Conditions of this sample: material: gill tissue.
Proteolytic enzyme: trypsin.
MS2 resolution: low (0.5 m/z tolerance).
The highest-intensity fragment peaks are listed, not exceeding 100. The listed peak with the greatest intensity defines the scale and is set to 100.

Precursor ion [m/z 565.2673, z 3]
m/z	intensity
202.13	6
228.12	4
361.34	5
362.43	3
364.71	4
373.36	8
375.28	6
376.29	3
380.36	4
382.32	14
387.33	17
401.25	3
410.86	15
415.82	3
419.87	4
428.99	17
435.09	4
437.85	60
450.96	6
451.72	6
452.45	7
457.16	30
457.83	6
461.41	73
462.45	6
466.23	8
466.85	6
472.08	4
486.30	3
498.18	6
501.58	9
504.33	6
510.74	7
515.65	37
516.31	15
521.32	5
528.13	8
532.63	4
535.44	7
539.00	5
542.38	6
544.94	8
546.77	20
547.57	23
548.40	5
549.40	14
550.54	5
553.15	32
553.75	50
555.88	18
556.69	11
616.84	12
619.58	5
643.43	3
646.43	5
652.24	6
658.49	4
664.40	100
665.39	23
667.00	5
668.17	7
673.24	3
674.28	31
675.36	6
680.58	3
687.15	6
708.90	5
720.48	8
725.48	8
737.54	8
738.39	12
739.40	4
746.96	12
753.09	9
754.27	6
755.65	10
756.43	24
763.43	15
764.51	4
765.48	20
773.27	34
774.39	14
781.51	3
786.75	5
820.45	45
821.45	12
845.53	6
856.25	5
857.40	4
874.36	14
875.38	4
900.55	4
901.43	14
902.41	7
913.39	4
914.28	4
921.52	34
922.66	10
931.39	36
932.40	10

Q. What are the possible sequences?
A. NSDNQDVTGVDSTTIK
Chance of being right: 99%

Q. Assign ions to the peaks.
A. 664.40 y6+, 461.41 y9++, 437.85 b8++, 820.45 y8+, 515.65 b10++, 931.39 b9+, 773.27 b7+, 921.52 y9+, 674.28 b6+, 457.16 b9-H2O++, 665.39 y6+ isotope, 765.48 b15-H2O++, 387.33 b7++, 410.86 y8++, 763.43 y7+, 549.40 y5+, 382.32 y7++, 874.36 b8+, 616.84 b12++, 821.45 y8+ isotope, 746.96 y14++, 922.66 y9+ isotope, 932.40 b9+ isotope, 466.23 b9++, 675.36 b6+ isotope, 202.13 b2+, 361.34 y3+, 550.54 y5+ isotope, 764.51 y7+ isotope, 875.38 b8+ isotope

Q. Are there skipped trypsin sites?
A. None.

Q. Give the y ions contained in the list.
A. y3, y5, y6, y7, y8, y9 and y14.

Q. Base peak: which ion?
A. The ion at m/z 664.40 is y6+, corresponding to the last 6 residues (DSTTIK), charge 1+.

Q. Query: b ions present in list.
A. b2, b6, b7, b8, b9, b10 and b12.